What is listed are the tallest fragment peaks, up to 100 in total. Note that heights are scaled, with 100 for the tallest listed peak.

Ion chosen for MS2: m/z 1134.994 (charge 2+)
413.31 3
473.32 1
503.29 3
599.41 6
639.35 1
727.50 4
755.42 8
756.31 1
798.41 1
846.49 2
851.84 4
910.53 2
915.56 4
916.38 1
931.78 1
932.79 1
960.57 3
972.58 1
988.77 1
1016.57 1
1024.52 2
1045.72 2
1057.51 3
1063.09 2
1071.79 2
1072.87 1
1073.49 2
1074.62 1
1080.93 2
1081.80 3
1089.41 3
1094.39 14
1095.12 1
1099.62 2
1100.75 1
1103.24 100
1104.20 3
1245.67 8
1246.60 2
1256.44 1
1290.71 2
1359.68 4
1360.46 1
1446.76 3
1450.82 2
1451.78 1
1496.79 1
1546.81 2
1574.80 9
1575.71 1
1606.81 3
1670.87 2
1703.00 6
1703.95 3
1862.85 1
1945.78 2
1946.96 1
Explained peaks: 1574.80 [b14], 1245.67 [b11], 755.42 [b7], 1703.00 [b15], 599.41 [b5], 1359.68 [b12], 915.56 [b8], 727.50 [a7], 413.31 [b3], 1446.76 [b13], 1703.95 [b15 iso1], 910.53 [y7], 1024.52 [y8], 1246.60 [b11 iso1], 1099.62 [b10-H2O], 756.31 [b7 iso1], 1100.75 [b10-H2O iso1], 1496.79 [y12-H2O], 1016.57 [b9], 639.35 [b6-NH3], 1575.71 [b14 iso1], 916.38 [b8 iso1], 1862.85 [b16]
First choice: C(pyrocam)LRGEGVC(cam)TTQNSQQC(cam)M(ox)LK
Match confidence: very likely
Modified residues: cyclised carbamidomethylation on C1, carbamidomethylation on C8, carbamidomethylation on C16 and oxidation on M17
Calculated mass: 2267.9755 Da
Explained intensity: 30%
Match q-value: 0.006

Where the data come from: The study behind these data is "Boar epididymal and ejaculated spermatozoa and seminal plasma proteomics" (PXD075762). Sample species: Sus scrofa domesticus. SDS protein extraction, SDS-PAGE (4-20%) cut into 20 bands, in-gel digestion, C18 zip-tip cleanup; nanoLC (PepMap C18 50 cm, 90 min gradient) on LTQ Orbitrap Velos, positive DDA top-20 CID. The sample: strain: Pietrain; material: ejaculated spermatozoa; health: mature fertile; fraction: gel band 17; extract: SDS extraction, SDS-PAGE in-gel tryptic digest. Peptides were produced with trypsin as the protease. The peptide ions were fragmented by CID; the mass spectrometer was LTQ Orbitrap Velos. Fragments were measured at unit resolution, so match them within 0.5 m/z.